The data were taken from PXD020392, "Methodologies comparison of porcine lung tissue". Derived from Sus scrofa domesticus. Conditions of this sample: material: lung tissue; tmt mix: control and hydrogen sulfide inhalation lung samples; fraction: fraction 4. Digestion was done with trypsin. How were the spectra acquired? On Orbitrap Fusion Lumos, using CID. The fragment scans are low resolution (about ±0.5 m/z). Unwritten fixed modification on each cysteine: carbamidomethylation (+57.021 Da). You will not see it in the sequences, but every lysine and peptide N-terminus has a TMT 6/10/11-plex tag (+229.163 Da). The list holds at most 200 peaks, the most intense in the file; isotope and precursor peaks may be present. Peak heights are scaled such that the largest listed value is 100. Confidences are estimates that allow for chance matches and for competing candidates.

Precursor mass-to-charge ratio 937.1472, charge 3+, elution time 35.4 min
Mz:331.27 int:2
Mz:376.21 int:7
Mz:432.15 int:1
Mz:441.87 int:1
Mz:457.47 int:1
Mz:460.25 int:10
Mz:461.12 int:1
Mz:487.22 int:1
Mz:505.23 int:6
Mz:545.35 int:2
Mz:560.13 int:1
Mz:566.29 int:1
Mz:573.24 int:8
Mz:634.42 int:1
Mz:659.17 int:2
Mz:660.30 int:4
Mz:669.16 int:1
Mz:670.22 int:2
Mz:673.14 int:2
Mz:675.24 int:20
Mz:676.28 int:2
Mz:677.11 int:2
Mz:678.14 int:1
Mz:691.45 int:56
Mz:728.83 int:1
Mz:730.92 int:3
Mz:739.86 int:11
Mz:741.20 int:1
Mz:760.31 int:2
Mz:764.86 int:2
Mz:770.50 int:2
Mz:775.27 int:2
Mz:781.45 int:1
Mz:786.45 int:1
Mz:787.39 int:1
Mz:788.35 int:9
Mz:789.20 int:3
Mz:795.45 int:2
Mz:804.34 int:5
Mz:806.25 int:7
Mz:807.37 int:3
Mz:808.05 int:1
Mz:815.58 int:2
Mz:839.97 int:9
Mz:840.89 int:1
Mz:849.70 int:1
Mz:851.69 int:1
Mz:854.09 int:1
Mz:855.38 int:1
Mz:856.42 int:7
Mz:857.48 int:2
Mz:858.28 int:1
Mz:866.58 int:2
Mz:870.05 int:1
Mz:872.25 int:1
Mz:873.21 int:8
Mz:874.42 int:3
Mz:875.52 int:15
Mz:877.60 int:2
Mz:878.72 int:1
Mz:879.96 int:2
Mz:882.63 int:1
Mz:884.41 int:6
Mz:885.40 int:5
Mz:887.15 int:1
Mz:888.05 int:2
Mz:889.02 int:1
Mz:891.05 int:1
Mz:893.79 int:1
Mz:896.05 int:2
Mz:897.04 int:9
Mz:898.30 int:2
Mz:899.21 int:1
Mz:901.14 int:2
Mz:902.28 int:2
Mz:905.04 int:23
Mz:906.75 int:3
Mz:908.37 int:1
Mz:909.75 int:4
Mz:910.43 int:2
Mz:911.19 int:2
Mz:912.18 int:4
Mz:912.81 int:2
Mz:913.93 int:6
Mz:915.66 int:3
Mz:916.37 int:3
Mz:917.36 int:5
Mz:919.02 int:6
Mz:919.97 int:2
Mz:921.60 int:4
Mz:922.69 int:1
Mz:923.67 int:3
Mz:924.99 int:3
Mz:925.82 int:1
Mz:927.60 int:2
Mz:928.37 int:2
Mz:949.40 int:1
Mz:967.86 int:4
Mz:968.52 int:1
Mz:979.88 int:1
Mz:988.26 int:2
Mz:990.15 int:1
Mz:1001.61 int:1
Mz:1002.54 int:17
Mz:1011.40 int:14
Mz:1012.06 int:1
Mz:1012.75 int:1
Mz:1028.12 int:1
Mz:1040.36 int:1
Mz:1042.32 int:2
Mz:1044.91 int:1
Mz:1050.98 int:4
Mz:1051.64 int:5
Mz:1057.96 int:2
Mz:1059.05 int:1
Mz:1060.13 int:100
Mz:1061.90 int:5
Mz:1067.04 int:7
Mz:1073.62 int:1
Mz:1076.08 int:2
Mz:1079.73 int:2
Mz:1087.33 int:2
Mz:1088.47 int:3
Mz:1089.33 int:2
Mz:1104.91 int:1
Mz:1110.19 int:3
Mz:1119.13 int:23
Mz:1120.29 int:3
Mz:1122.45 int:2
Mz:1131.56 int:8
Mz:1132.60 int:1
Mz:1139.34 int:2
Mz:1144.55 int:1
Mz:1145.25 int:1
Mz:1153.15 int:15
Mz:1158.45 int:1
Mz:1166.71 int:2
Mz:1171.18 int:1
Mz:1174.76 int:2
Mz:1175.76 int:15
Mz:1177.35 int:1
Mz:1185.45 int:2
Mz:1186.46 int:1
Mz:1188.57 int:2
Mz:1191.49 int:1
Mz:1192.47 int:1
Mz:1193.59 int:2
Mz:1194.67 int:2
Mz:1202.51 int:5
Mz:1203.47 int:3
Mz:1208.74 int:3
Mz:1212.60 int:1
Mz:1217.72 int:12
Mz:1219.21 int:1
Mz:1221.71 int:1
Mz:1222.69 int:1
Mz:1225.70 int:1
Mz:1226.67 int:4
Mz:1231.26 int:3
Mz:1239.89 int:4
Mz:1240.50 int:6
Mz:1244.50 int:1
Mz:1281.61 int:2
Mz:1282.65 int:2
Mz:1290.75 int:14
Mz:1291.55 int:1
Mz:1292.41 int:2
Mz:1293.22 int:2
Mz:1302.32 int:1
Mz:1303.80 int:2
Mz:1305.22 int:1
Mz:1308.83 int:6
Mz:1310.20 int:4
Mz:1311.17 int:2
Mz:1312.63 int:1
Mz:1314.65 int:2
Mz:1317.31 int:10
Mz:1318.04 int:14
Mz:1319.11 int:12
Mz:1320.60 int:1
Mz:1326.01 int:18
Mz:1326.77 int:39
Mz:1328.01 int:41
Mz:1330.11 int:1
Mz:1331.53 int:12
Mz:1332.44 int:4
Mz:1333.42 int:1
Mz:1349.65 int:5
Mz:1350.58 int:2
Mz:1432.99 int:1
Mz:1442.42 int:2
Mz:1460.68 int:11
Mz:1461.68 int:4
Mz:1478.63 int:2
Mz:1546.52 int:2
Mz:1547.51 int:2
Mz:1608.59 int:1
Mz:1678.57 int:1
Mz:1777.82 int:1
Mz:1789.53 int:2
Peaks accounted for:
331.27 b1
376.21 y1
460.25 b2
461.12 b2 isotope
505.23 y2
573.24 b3
660.30 b4
691.45 y4
739.86 y9++
770.50 b5-H2O
788.35 b5 or y5-H2O
804.34 y10++
806.25 y5
807.37 y5 isotope
839.97 y11++
875.52 b6 or y12++
917.36 y6-H2O
1002.54 b15++ or y15-H2O++
1011.40 y15++
1060.13 b16++
1088.47 b17++
1119.13 y17++
1131.56 b9
1132.60 b9 isotope
1153.15 b18++
1175.76 y18++
1202.51 b10
1203.47 b10 isotope
1217.72 b19++
1331.53 b11
1332.44 b11 isotope
1349.65 y8
1350.58 y8 isotope
1460.68 b12
Proposed peptides: {"TEISQSGQAAEEGKEDGEEK": "high"}
Modifications: only the fixed ones; Chemical formula: C108[13C]12H196N27[15N]3O46; Monoisotopic mass: 2808.4234 Da; Precursor error: -1.3 ppm; Explained intensity: 44%; Bonds covered: 14 of 19; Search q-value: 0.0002; Neutral mass: 2808.420 Da; Order taken from the database: S6-A9, G13-E15